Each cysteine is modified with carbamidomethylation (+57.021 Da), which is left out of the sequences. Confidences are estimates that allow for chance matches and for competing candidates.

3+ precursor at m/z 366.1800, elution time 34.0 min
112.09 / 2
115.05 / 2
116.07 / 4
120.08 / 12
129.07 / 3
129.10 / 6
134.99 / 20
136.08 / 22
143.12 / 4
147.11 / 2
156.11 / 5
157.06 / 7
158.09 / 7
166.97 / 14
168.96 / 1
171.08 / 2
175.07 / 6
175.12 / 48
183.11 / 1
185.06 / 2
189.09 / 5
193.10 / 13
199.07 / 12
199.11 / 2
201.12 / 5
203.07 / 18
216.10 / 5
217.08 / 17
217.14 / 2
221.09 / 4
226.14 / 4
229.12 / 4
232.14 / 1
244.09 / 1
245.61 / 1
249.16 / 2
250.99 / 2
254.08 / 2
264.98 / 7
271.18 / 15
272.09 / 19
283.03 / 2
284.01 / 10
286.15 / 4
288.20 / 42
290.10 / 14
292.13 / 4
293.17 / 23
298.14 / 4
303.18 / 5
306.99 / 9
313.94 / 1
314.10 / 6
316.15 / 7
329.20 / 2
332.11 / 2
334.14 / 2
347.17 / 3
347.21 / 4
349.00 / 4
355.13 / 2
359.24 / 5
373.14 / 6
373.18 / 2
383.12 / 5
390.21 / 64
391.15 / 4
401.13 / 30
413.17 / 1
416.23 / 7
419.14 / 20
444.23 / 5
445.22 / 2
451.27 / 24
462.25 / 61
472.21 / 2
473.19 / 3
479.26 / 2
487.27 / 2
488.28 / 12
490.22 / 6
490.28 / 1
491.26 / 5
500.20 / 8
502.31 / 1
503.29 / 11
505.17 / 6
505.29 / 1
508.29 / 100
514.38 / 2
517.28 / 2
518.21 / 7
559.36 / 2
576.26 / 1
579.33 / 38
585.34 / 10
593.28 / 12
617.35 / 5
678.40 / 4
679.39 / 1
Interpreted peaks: immonium R-NH3 (112.09), int. AG (129.07), immonium Y (136.08), y1-NH3 (158.09), a2 (175.07), y1 (175.12), b2-H2O (185.06), int. SE-CO (189.09), int. GY-CO (193.10), int. SE-H2O (199.07), int. EV-CO (201.12), b2 (203.07), int. SE (217.08), int. GY (221.09), y3^2 (226.14), int. EV (229.12), y2-NH3 (271.18), b3-H2O (272.09), y2 (288.20), b3 (290.10), int. AGY (292.13), int. SEV-H2O (298.14), int. DSE-H2O (314.10), int. SEV (316.15), int. DSE (332.11), a4 (391.15), b4-H2O (401.13), b4 (419.14), y3 (451.27), a5 (490.22), y4-H2O (490.28), y4-NH3 (491.26), b5-H2O (500.20), y4 (508.29), b5 (518.21), y5 (579.33), y6 (678.40)
Proposed sequence: SDSEVAGYIR
Estimated confidence: 0.90
Modified residues: none | Mass error: -1.3 ppm | Cleavages seen: 8 of 9 | Organism: Homo sapiens | Neutral mass: 1095.518 Da | Order not shown by the fragments: S1-D2

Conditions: In terms of species, the sample is from Homo sapiens. Proteolysis was carried out with trypsin. MS2 fragmentation method: HCD.